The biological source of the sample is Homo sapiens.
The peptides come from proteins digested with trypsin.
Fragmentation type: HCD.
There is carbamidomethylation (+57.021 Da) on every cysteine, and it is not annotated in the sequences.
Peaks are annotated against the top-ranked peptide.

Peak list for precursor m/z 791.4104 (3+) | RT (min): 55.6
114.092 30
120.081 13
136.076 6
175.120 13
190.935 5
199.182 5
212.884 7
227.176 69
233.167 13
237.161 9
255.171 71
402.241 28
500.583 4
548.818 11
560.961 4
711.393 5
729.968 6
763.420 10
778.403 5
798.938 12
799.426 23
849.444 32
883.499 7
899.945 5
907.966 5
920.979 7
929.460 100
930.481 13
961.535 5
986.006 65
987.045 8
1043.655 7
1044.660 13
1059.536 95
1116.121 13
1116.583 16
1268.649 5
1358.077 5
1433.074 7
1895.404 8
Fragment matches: 175.120 = y_1 +R; 548.818 = y_9^2; 849.444 = y_15^2; 929.460 = y_16^2 +C; 986.006 = y_17^2 +I; 1059.536 = y_18^2 +F; 255.171 = b_2 +[Acetyl]-VL; 402.241 = b_3 +F; 237.161 = b_2-18; 114.092 = a_1; 227.176 = a_2; 120.081 = F immonium
Leading candidate: [Acetyl]-VLFICTANVTDTIPEPLRDR - 0.90
Modified residues: acetylation on the N-terminus | Molecular formula: C104H170N28O33S | Error: -4.7 ppm | Share of listed intensity explained: 70% | Bond coverage: 6 of 19 | Protein: Lon protease homolog, mitochondrial (LONP1, P36776) | Protein positions: 633-652 | Precursor neutral mass: 2371.209 Da | Order taken from the database: V1-L2, T6-D11, T12-D19